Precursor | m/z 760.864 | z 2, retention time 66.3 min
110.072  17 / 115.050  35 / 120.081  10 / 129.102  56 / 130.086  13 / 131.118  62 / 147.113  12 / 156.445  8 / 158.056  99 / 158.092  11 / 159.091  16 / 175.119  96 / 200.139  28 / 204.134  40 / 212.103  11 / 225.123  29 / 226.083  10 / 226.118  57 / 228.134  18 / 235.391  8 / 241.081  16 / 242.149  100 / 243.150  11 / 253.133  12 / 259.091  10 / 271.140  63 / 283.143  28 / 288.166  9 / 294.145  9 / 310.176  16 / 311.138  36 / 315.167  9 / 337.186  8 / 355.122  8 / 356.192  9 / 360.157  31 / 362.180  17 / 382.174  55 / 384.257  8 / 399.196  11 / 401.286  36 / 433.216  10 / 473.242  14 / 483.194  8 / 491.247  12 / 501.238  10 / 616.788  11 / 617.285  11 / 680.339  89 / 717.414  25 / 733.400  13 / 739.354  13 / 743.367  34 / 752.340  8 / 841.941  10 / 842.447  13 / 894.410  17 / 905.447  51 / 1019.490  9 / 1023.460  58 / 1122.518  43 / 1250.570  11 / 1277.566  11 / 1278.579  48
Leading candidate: (carb)-NIQVEC(cam)C(cam)KLEGK (0.75)
Precursor neutral mass: 1519.713 Da
Explained peaks:
110.072  17 <unknown> / 115.050  35 <unknown> / 120.081  10 <unknown> / 129.102  56 <y1-H2O> / 130.086  13 <y1-NH3> / 131.118  62 <unknown> / 147.113  12 <y1> / 156.445  8 <unknown> / 158.056  99 <b1> / 158.092  11 <unknown> / 159.091  16 <unknown> / 175.119  96 <unknown> / 200.139  28 <unknown> / 204.134  40 <y2> / 212.103  11 <unknown> / 225.123  29 <unknown> / 226.083  10 <unknown> / 226.118  57 <unknown> / 228.134  18 <unknown> / 235.391  8 <unknown> / 241.081  16 <unknown> / 242.149  100 <unknown> / 243.150  11 <unknown> / 253.133  12 <b2-H2O> / 259.091  10 <unknown> / 271.140  63 <b2> / 283.143  28 <unknown> / 288.166  9 <unknown> / 294.145  9 <unknown> / 310.176  16 <unknown> / 311.138  36 <unknown> / 315.167  9 <y3-H2O> / 337.186  8 <unknown> / 355.122  8 <unknown> / 356.192  9 <unknown> / 360.157  31 <unknown> / 362.180  17 <unknown> / 382.174  55 <b3-NH3> / 384.257  8 <unknown> / 399.196  11 <b3> / 401.286  36 <unknown> / 433.216  10 <unknown> / 473.242  14 <unknown> / 483.194  8 <unknown> / 491.247  12 <unknown> / 501.238  10 <unknown> / 616.788  11 <y10-H2O++> / 617.285  11 <y10-NH3++> / 680.339  89 <unknown> / 717.414  25 <unknown> / 733.400  13 <unknown> / 739.354  13 <unknown> / 743.367  34 <unknown> / 752.340  8 <precursor-NH3++> / 841.941  10 <unknown> / 842.447  13 <unknown> / 894.410  17 <y7> / 905.447  51 <unknown> / 1019.490  9 <unknown> / 1023.460  58 <y8> / 1122.518  43 <y9> / 1250.570  11 <y10> / 1277.566  11 <unknown> / 1278.579  48 <unknown>

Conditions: Sample organism: Nematostella vectensis. Protein digestion was performed with trypsin. Mass spectrometer Q Exactive, fragmentation HCD.